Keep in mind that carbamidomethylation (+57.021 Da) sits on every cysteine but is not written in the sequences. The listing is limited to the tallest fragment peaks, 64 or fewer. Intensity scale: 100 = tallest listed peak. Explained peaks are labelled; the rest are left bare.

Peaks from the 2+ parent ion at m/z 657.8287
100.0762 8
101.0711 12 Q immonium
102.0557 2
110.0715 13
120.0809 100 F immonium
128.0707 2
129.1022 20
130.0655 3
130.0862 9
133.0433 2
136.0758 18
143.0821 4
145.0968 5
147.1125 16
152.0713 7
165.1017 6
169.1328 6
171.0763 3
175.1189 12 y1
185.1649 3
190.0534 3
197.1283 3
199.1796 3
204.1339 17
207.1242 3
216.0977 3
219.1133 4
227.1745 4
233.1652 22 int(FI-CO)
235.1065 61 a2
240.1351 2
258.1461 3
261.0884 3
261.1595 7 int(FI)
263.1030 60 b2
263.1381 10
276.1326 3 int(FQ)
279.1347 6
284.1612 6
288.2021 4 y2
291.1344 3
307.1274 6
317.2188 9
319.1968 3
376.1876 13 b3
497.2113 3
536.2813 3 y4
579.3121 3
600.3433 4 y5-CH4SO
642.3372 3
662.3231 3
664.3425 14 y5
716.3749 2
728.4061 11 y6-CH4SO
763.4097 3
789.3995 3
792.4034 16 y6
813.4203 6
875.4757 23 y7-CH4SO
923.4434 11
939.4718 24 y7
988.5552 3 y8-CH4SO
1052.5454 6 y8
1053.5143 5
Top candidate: DFIFQQTM[+15.9949]LR (99%)
Mods: oxidation on M8
Matched intensity: 60%
Bonds covered: 7 of 9
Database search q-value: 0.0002
Order not shown by the fragments: D1-F2, T7-M8

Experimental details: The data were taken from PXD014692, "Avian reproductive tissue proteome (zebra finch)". Taxonomy: Taeniopygia guttata. Sample details: run type: fraction series; extract: RIPA buffer protein extract, SDS-PAGE in-gel tryptic digest. The proteins underwent trypsin digestion. The instrument in this experiment was Q Exactive; ions were fragmented by HCD.